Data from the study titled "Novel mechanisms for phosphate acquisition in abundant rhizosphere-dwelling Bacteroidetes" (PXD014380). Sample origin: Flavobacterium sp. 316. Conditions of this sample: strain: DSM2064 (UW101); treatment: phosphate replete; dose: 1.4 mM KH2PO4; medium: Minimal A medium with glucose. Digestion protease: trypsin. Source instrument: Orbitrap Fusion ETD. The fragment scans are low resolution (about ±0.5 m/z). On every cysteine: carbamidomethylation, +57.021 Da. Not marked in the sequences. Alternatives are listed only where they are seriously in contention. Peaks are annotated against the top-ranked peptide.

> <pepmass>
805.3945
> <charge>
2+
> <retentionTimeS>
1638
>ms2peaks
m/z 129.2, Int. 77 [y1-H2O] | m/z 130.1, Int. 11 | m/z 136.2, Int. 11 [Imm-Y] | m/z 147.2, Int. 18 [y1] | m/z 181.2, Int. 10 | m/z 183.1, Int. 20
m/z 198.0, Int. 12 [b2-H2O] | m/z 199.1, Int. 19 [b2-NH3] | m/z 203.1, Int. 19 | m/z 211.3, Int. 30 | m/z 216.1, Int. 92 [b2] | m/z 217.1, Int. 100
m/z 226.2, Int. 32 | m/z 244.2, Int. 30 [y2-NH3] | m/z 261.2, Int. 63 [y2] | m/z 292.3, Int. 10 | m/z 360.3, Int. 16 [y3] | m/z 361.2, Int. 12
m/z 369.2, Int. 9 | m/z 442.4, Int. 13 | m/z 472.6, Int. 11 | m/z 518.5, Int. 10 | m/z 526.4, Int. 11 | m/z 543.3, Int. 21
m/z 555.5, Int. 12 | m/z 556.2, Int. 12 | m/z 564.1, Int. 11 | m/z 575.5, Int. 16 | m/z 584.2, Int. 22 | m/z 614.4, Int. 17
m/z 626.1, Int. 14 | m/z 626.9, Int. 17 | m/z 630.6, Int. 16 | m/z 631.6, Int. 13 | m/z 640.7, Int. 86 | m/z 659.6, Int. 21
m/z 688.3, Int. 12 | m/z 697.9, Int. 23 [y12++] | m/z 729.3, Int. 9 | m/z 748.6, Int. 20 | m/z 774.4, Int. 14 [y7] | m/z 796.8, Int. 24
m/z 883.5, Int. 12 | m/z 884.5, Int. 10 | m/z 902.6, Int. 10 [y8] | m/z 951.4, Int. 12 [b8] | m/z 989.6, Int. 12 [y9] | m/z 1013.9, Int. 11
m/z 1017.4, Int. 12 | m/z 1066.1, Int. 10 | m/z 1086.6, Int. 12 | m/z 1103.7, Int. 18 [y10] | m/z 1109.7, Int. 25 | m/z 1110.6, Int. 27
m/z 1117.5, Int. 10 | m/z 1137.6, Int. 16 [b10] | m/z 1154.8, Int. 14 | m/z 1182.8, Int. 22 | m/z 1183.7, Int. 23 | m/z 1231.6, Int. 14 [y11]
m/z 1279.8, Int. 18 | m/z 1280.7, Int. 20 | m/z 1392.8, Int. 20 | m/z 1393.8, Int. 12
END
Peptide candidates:
* TNYQNSKDGEIVNK, confident, 99%
PTMs: none
Precursor error: +0.1 ppm
Share of listed intensity explained: 34%
Backbone bonds with an ion: 11 of 13
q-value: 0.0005